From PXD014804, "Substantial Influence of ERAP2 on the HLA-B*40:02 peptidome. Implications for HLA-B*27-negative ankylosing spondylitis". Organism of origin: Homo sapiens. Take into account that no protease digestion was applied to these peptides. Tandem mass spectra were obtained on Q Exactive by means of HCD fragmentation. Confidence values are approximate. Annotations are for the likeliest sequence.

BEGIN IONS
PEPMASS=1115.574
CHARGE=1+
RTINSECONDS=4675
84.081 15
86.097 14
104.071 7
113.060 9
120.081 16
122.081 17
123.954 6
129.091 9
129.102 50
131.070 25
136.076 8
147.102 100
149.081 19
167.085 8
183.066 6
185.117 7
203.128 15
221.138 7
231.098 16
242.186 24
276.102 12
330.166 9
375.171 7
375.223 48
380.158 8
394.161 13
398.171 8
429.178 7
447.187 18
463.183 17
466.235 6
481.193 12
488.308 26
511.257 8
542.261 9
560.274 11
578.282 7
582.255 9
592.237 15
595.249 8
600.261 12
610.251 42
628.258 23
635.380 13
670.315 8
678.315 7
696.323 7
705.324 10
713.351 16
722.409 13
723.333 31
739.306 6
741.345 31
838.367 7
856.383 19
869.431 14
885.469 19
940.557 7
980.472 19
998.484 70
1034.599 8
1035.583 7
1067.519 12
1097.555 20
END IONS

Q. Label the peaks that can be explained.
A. {"y3": 375.223, "y4": 488.308, "y5": 635.380, "y6": 722.409, "y7": 885.469, "b2": 231.098, "b3": 394.161, "b4": 481.193, "b5": 628.258, "b6": 741.345, "b8": 998.484, "b4-H2O": 463.183, "b5-H2O": 610.251, "b6-H2O": 723.333, "b8-H2O": 980.472, "a6": 713.351, "p-H2O": 1097.555, "internal-LK": 242.186, "internal-YSF-H2O": 380.158, "internal-YSF": 398.171, "internal-YSFL": 511.257, "immonium K-NH3": 84.081, "immonium L/I": 86.097, "immonium F": 120.081, "immonium Y": 136.076}

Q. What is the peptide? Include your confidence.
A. TEYSFLKEV
Chance of being right: 0.90

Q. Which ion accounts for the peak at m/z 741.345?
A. The peak at m/z 741.345 is assigned to b6, which represents the first 6 residues (TEYSFL), charge 1+.